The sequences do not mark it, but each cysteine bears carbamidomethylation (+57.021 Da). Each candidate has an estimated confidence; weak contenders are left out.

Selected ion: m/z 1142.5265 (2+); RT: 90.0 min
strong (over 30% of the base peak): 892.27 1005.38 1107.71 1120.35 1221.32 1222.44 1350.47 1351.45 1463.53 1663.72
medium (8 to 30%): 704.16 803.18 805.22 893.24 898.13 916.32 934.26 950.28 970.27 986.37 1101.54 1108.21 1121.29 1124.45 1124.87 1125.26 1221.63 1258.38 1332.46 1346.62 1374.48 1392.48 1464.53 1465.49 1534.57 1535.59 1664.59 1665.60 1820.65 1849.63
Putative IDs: {"EFGTSVEAIETDLSTEEGVDR": "99%"}
Formula: C95H150N24O41
Precursor error: -0.3 ppm
Matched intensity: 71%
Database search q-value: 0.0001
Protein: SDR family NAD(P)-dependent oxidoreductase (HLI17_24700, A0A7Y2R8P9)
Protein positions: 53-73
Stretches of unproven order: E1-T4, S5-V6, E16-R21
Labelled peaks: 704.16 is y6, 805.22 is y7, 892.27 is y8, 1005.38 is y9, 1120.35 is y10, 1221.32 is y11, 1350.47 is y12, 1463.53 is y13, 1534.57 is y14, 1663.72 is y15, 1849.63 is y17, 934.26 is b9, 1392.48 is b13, 1332.46 is y12-H2O, 803.18 is b8-H2O, 916.32 is b9-H2O, 1374.48 is b13-H2O, 1820.65 is b17-H2O, 893.24 is y8 isotope, 1121.29 is y10 isotope, 1351.45 is y12 isotope, 1464.53 is y13 isotope, 1535.59 is y14 isotope, 1664.59 is y15 isotope

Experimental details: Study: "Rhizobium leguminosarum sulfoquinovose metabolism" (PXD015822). The sample is from Rhizobium cf. leguminosarum. Recorded for this sample: material: whole cell lysate; treatment: sulfoquinovose. The enzyme used for digestion was trypsin. Which instrument and fragmentation? LTQ Orbitrap Elite and CID. MS2 resolution: low (0.5 m/z tolerance).